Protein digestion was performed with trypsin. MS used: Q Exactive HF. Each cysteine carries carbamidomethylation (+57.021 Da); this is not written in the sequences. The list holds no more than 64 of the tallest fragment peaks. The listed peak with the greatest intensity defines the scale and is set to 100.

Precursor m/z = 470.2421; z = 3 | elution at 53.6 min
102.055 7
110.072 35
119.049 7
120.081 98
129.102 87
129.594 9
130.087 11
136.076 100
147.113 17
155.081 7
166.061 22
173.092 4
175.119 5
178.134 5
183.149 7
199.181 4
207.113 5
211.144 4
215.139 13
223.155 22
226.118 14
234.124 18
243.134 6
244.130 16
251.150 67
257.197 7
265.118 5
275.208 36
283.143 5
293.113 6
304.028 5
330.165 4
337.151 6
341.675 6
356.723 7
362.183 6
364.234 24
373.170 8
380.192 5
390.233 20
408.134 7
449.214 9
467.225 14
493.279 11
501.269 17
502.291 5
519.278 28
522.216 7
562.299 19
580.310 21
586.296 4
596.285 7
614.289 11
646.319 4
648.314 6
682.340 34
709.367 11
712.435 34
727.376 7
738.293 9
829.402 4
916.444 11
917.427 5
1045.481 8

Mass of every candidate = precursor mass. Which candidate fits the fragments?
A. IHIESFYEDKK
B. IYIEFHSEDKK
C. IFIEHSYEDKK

Choice A, IHIESFYEDKK. Matched b and y ions stand at 15 for A, 5 for B and 8 for C.

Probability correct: 99%
Fragment assignments:
mz,ion
102.055,imm E
110.072,imm H
120.081,imm F
129.102,y1-H2O
129.594,y2-NH3++
130.087,y1-NH3
136.076,imm Y
147.113,y1
215.139,internal IE-CO
223.155,a2
243.134,internal IE
244.130,internal DK
251.150,b2
257.197,y2-H2O
265.118,internal YE-CO
275.208,y2
293.113,internal YE
330.165,internal IES
341.675,y5++
362.183,internal HIE-H2O
364.234,b3
373.170,internal EDK
380.192,internal HIE
390.233,y3
467.225,internal HIES
493.279,b4
501.269,y4-H2O
519.278,y4
562.299,b5-H2O
580.310,b5
648.314,y10++
682.340,y5
709.367,b6-H2O
727.376,b6
829.402,y6
916.444,y7
1045.481,y8